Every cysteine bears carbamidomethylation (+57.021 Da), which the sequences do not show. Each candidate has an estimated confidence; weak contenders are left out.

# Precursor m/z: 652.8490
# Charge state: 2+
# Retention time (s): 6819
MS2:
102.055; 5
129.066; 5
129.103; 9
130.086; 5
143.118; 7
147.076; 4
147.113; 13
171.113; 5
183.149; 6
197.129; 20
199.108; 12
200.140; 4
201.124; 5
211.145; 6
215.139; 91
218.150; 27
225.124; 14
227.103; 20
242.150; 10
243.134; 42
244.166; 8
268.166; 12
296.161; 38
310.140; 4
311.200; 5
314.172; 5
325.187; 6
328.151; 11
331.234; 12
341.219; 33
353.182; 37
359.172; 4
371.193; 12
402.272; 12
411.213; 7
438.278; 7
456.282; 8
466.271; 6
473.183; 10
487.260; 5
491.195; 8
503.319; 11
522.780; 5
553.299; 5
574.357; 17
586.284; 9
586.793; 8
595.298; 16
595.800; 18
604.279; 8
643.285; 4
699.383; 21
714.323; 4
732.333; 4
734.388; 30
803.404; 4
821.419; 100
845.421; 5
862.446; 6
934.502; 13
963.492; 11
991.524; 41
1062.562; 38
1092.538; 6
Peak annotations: y1 (147.113) | y2 (218.150) | y3 (331.234) | y4 (402.272) | y5 (503.319) | y6 (574.357) | y7 (734.388) | y8 (821.419) | y8 2+ (411.213) | y9 (934.502) | y10 (991.524) | y11 (1062.562) | b2 (243.134) | b3 (314.172) | b4 (371.193) | y1-H2O (129.103) | y1-NH3 (130.086) | y2-H2O (200.140) | y2-NH3 (201.124) | y8-H2O (803.404) | y10-H2O 2+ (487.260) | y11-H2O 2+ (522.780) | b2-H2O (225.124) | b3-H2O (296.161) | b4-H2O (353.182) | b5-H2O (466.271) | b6-H2O (553.299) | a1 (102.055) | a2 (215.139) | internal AG (129.066) | internal GL-CO (143.118) | internal GL (171.113) | internal LAG (242.150)
What it could be:
1. ELAGLSCATAIAK (high)
PTMs: only the fixed ones
Molecular formula: C55H97N15O19S
Theoretical neutral mass: 1303.6806 Da
Precursor mass error: +2.2 ppm
Share of listed intensity explained: 67%
Neutral mass: 1303.683 Da

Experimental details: The material is from Homo sapiens. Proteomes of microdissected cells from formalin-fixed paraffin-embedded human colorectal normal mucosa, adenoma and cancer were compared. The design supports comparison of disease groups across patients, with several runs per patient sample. Sample conditions: material: colorectal tissue, microdissected cells (FFPE); clinical group: adenoma. Fragmented using HCD.